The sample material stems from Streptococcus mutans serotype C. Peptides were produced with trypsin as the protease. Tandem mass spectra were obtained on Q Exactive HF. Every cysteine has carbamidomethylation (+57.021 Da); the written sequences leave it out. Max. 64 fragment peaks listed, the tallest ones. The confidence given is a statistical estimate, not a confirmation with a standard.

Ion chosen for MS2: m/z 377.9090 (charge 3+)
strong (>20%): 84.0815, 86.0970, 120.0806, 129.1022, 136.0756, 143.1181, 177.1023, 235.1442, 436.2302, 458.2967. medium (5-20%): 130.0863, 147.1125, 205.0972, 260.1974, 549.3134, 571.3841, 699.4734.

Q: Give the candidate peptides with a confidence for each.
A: VYGLKLPTLK (confident, 99%)

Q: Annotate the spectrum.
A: 86.0970 = imm. L/I, 136.0756 = imm. Y, 129.1022 = y1-18, 84.0815 = imm. K-17, 235.1442 = a2, 458.2967 = y4, 130.0863 = y1-17, 571.3841 = y5, 260.1974 = y2, 147.1125 = y1, 699.4734 = y6

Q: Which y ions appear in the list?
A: y1, y2, y4, y5 and y6.

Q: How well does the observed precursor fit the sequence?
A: Expected m/z 377.9094; deviation -1.0 ppm.

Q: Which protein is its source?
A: M20/M25/M40 family metallo-hydrolase (IGS65_008925, A0AAX1K211), residues 280 to 289 (other genes whose proteins hold it: 1).

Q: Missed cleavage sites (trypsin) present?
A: n = 1; after K5.